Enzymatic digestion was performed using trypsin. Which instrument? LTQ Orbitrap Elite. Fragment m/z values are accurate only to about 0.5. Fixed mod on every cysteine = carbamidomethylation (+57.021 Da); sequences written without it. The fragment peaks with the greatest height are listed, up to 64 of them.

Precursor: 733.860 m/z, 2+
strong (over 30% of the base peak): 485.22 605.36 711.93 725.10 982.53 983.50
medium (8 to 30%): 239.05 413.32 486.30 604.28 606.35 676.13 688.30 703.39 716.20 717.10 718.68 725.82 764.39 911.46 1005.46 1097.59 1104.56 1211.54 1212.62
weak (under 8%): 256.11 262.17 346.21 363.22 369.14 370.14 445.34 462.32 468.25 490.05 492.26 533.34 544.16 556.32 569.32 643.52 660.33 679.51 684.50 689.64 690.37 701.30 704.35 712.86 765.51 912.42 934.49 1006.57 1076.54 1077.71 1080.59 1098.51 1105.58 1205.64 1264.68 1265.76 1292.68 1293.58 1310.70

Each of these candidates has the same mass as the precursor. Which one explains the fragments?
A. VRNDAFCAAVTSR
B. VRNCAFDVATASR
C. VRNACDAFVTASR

A, i.e. VRNDAFCAAVTSR.

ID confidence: confident
Fragment matches:
982.53,y(9)
485.22,b(4)
725.10,precursor-H2O^2
983.50,y(9) isotope
911.46,y(8)
1005.46,b(9)
1104.56,b(10)
725.82,precursor-NH3^2
1211.54,y(11)
1212.62,y(11) isotope
764.39,y(7)
604.28,y(6)
1097.59,y(10)
239.05,b(2)-NH3
486.30,b(4) isotope
703.39,b(6)
533.34,y(5)
1006.57,b(9) isotope
1098.51,y(10) isotope
1076.54,a(10)
363.22,y(3)
1105.58,b(10) isotope
765.51,y(7) isotope
912.42,y(8) isotope
462.32,y(4)
556.32,b(5)
684.50,y(12)^2
934.49,b(8)
346.21,y(3)-NH3
262.17,y(2)
1080.59,y(10)-NH3
704.35,b(6) isotope
445.34,y(4)-NH3
1205.64,b(11)
1292.68,b(12)
256.11,b(2)
468.25,b(4)-NH3
1264.68,a(12)